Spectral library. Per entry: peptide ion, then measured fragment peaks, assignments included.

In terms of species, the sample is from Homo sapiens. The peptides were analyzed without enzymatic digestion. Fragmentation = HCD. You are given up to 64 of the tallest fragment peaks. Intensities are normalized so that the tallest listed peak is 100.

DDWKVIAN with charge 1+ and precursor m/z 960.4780
1) 122.0038 / 3
2) 123.3870 / 3
3) 129.1023 / 58
4) 130.6862 / 3
5) 159.0921 / 96 "immonium W"
6) 178.2545 / 27
7) 178.2744 / 18
8) 187.0878 / 7
9) 196.3714 / 6
10) 204.1139 / 6
11) 210.1584 / 6
12) 231.0620 / 6 "b2"
13) 234.3054 / 7
14) 298.1555 / 23
15) 315.1810 / 40 "internal WK"
16) 328.2771 / 6
17) 399.1331 / 8
18) 399.1985 / 6
19) 400.2166 / 5
20) 412.2924 / 8 "internal KVIA"
21) 413.7262 / 6
22) 414.2522 / 11 "internal WKV"
23) 417.1405 / 48 "b3"
24) 422.6144 / 5
25) 450.3318 / 6
26) 470.7246 / 6
27) 499.0464 / 6
28) 527.2262 / 12 "b4-18"
29) 544.3470 / 8 "y5"
30) 545.2412 / 24 "b4"
31) 616.2941 / 14
32) 626.2976 / 50 "b5-18"
33) 629.7448 / 6
34) 644.3030 / 100 "b5"
35) 693.3402 / 6
36) 729.3940 / 6 "a6"
37) 757.3932 / 25 "b6"
38) 795.4048 / 6
39) 798.2781 / 9
40) 828.4219 / 9 "b7"
41) 864.4513 / 9
42) 864.6514 / 5
43) 898.6230 / 6
44) 928.6405 / 6
45) 942.4539 / 7 "precursor-18"
46) 946.5224 / 6
ID confidence: 99%